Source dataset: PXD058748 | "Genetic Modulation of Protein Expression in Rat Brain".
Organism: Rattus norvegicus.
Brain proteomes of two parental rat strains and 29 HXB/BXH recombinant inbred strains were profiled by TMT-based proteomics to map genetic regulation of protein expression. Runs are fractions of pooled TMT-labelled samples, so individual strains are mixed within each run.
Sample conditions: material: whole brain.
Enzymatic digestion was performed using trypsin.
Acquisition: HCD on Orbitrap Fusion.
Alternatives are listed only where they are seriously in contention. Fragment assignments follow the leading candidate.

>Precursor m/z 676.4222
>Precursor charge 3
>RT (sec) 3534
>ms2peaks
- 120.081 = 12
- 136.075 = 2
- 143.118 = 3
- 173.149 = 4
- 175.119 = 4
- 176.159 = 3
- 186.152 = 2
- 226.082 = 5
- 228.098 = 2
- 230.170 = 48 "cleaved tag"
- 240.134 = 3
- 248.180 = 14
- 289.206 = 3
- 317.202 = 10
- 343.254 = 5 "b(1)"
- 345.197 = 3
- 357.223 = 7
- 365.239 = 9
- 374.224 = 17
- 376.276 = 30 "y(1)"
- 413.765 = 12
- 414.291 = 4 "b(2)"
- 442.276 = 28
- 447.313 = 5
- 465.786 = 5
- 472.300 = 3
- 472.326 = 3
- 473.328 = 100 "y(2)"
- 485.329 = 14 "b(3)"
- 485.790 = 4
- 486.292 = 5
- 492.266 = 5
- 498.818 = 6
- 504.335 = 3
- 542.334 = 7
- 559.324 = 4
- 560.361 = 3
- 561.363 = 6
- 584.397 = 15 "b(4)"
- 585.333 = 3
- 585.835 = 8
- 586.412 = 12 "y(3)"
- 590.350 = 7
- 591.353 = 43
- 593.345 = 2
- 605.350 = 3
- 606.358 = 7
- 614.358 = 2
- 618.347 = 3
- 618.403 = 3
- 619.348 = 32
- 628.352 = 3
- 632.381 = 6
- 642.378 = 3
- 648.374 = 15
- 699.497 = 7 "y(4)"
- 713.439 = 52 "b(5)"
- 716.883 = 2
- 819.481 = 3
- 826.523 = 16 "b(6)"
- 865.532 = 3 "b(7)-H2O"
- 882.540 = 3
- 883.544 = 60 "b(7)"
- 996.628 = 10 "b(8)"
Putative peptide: [+229.1629]-LAAVELGLSSSALLPK[+229.1629] 99%
Mods: a TMT 6/10/11-plex tag on the N-terminus and a TMT 6/10/11-plex tag on K16
Chemical formula: C87[13C]8H165N19[15N]2O26
Calculated monoisotopic mass: 2026.2444 Da
Precursor mass error: +0.2 ppm
Explained intensity: 52%
Bond coverage: 12 of 15
Protein match: Asparagine synthetase domain-containing protein 1 (Asnsd1, A6INT9)
Location: 582-597
Residues whose order the peaks leave open: S9-A12